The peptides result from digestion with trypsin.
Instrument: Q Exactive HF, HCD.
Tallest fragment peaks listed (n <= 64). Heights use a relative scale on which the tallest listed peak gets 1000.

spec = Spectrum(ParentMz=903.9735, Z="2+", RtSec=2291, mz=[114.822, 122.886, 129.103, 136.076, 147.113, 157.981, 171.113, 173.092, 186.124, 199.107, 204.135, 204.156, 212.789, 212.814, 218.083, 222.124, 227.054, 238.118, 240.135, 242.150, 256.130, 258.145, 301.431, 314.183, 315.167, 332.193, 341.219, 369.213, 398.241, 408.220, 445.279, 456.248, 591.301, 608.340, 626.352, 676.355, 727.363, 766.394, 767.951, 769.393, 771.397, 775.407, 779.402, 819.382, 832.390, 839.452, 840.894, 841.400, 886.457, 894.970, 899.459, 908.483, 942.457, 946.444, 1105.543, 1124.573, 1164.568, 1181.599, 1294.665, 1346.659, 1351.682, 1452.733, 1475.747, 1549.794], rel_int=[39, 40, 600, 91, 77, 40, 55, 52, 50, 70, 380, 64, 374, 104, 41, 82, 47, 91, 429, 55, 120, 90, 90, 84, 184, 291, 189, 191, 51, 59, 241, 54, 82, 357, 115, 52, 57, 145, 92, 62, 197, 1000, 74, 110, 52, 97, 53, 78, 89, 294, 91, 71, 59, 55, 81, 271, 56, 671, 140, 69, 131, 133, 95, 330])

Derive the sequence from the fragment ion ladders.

The neutral mass calculated from the precursor m/z 903.9735 and charge 2+ is 1805.932 Da.

y ions: C-terminus first, starting mass water plus a proton (19.018):
y1 147.113: +128.095 = K
y2 204.135: +57.022 = G
y3 332.193: +128.058 = Q
y4 445.279: +113.086 = L/I
y5 608.340: +163.061 = Y
y6 771.397: +163.057 = Y
y7 899.459: +128.062 = Q
y9 1124.573: +225.114 = a gap consistent with P + Q
y10 1181.599: +57.026 = G
y11 1294.665: +113.066 = L/I
y12 1351.682: +57.017 = G
y13 1452.733: +101.051 = T
y14 1549.794: +97.061 = P
The whole peptide (MH+) lies 257.15 above the last y ion, matching a gap consistent with E + K, or R + T

Reading the b ions from the N-terminus, with a proton (1.007) as the start:
b2 258.145: +257.138 = a gap consistent with E + K, or R + T
b4 456.248: +198.103 = a gap consistent with P + T
b6 626.352: +170.104 = a gap consistent with A + V, or G + L/I
b? 908.483: +282.131 = a gap, not read here
b? 1475.747: +567.264 = a gap, not read here
Last b ion to whole peptide (MH+, less water): 313.18 = a gap, not read here

So far the sequence reads [gap 257.138]PTGLG[gap 225.114]QYYLQGK, with masses in place of the unread parts. L stands for leucine or isoleucine, which have the same mass.

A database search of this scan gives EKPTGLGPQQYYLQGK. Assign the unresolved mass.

EK weighs 257.138, for the gap of 257.138.
PQ weighs 225.111, for the gap of 225.114.
Peptide mass: 1805.931 Da (calculated).

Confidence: 99%
What each peak is:
- 147.113: y1+
- 204.135: y2+
- 332.193: y3+
- 445.279: y4+
- 608.340: y5+
- 771.397: y6+
- 899.459: y7+
- 1124.573: y9+
- 1181.599: y10+
- 591.301: y10++
- 1294.665: y11+
- 1351.682: y12+
- 676.355: y12++
- 1452.733: y13+
- 1549.794: y14+
- 775.407: y14++
- 839.452: y15++
- 258.145: b2+
- 456.248: b4+
- 626.352: b6+
- 908.483: b9+
- 1475.747: b13+
- 129.103: y1-H2O+
- 186.124: y2-H2O+
- 314.183: y3-H2O+
- 315.167: y3-NH3+
- 1164.568: y10-NH3+
- 766.394: y14-H2O++
- 240.135: b2-H2O+
- 894.970: parent-H2O++
- 171.113: int(GL)
- 199.107: int(PT)
- 238.118: int(PTG-H2O)
- 242.150: int(LQ)
- 256.130: int(PTG)
- 369.213: int(PTGL)
- 136.076: Y immonium